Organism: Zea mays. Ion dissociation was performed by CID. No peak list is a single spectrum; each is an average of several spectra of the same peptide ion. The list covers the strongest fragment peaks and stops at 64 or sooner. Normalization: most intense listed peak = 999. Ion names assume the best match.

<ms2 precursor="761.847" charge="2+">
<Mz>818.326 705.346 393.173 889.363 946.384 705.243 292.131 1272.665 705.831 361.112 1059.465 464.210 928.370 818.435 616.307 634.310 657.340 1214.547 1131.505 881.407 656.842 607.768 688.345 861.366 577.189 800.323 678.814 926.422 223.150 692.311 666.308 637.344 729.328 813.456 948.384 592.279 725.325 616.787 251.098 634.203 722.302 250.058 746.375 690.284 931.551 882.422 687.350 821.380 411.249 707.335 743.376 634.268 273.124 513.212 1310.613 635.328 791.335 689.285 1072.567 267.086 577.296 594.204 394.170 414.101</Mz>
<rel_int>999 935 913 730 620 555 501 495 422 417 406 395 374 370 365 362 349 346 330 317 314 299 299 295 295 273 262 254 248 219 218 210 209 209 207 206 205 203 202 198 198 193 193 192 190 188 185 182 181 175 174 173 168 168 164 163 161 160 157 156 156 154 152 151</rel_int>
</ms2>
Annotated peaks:
- y2+ +C(cam)L, 292.13
- y3+ +T, 393.17
- y4+ +A, 464.21
- y5+ +L, 577.30
- y6+ +G, 634.31
- y7+ +A, 705.35
- y8+ +L, 818.44
- b3+ +AEC(cam), 361.11
- b5+ +SE, 577.19
- b6+ +Q, 705.24
- b7+ +L, 818.33
- b8+ +A, 889.36
- b9+ +G, 946.38
- b10+ +L, 1059.47
- y6-H2O+, 616.31
- y7-H2O+, 687.35
- b7-H2O+, 800.32
- b9-H2O+, 928.37
- b12-NH3+, 1214.55
- a8+, 861.37
- y3+ iso1, 394.17
Best match: AEC(cam)SEQLAGLATC(cam)L
Confidence: 99%
Modifications: carbamidomethylation on C3 and carbamidomethylation on C13
Elemental formula: C61H103N17O24S2
Bond coverage: 9 of 13
Order not fixed by the main ion series: A1-C3, S4-E5, C13-L14